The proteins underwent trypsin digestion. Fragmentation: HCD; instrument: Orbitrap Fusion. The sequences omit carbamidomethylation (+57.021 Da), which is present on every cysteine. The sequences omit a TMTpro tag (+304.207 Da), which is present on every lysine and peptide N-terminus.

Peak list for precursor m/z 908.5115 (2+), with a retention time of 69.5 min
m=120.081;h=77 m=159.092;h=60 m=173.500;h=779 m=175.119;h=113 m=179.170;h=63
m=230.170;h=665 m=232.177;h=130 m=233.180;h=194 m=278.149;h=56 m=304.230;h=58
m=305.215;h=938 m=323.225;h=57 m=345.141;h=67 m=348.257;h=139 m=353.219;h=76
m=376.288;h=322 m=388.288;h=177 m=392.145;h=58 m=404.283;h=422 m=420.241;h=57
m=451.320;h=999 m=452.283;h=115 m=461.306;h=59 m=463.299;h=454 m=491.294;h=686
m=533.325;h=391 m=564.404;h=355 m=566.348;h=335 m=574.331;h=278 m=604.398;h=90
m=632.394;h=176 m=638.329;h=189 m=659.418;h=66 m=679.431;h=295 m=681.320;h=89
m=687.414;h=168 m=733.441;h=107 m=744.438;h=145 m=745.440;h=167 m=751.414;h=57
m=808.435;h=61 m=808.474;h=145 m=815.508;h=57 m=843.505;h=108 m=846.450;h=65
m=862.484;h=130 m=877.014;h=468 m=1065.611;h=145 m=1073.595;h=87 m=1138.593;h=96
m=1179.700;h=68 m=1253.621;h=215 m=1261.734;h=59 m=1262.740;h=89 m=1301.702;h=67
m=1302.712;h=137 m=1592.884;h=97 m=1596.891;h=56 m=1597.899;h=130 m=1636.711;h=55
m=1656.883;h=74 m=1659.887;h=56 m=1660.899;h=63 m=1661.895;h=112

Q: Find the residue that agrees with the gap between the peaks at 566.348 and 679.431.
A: The observed gap, 113.083, agrees with the residue mass of leucine or isoleucine (L/I), 113.084.

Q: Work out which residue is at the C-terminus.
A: Lysine [K].

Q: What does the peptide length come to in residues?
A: 10 residues.

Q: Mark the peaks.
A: 159.092 -> immonium W, 305.215 -> tag ion, 451.320 -> y1+, 463.299 -> a1+, 491.294 -> b1+, 566.348 -> y2+, 574.331 -> b2-CH4SO+, 638.329 -> b2+, 679.431 -> y3+, 687.414 -> b3-CH4SO+, 744.438 -> b4-CH4SO+, 751.414 -> b3+, 808.435 -> b4+, 808.474 -> y4+, 843.505 -> b5-CH4SO+, 1065.611 -> y7+, 1073.595 -> b7-CH4SO+, 1261.734 -> y9-CH4SO+, 1262.740 -> y9-CH4SO+ isotope, 1301.702 -> b9-CH4SO+

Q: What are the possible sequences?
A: {"WM(ox)IGVTEIDK": 0.99}
Likely interfering peptide: VEVTEFEDIK, charge 2, m/z 909.01; its peaks: 533.325 -> b2+, 564.404 -> y2+, 632.394 -> b3+, 733.441 -> b4+, 862.484 -> b5+, 1138.593 -> b7+, 1253.621 -> b8+